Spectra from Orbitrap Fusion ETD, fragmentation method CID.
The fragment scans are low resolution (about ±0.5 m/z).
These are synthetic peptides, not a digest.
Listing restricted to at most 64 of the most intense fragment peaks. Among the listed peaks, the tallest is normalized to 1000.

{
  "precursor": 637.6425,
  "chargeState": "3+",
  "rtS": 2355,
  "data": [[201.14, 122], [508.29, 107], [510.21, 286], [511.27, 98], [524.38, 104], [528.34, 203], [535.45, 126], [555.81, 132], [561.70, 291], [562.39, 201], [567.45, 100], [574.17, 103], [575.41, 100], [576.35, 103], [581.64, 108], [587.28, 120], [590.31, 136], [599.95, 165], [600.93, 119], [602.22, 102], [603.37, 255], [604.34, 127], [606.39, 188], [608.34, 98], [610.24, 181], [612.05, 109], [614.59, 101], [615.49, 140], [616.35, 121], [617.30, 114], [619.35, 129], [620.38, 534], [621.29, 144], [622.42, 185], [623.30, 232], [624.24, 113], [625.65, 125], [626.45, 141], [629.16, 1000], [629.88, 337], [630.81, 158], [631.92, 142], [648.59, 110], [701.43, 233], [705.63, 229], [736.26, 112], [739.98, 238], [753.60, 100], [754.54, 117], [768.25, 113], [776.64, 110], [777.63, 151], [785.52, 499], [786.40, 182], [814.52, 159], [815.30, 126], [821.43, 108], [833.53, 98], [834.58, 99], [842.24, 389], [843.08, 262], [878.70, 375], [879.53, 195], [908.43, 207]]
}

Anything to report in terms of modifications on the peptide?
Yes; carbamidomethylation on C4.

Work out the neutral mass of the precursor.
A neutral mass of 1909.906 Da follows from (m/z − 1.00728) × 3.

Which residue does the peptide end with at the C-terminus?
H, histidine.

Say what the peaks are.
ion	m/z
y13 2+	785.52
y14 2+	842.24
b15 2+	878.70
y4	510.21
b12 2+	701.43
y12 2+	705.63
b14 2+	814.52
a2	201.14
b10 2+	576.35
y4 13C	511.27

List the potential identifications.
  DILC(+57.02)LVEHNGIHPEQH: 99%

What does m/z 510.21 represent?
The peak at m/z 510.21 is the ion y4, which here means the last 4 residues (PEQH), charge 1+.

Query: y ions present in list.
y4, y12, y13 and y14.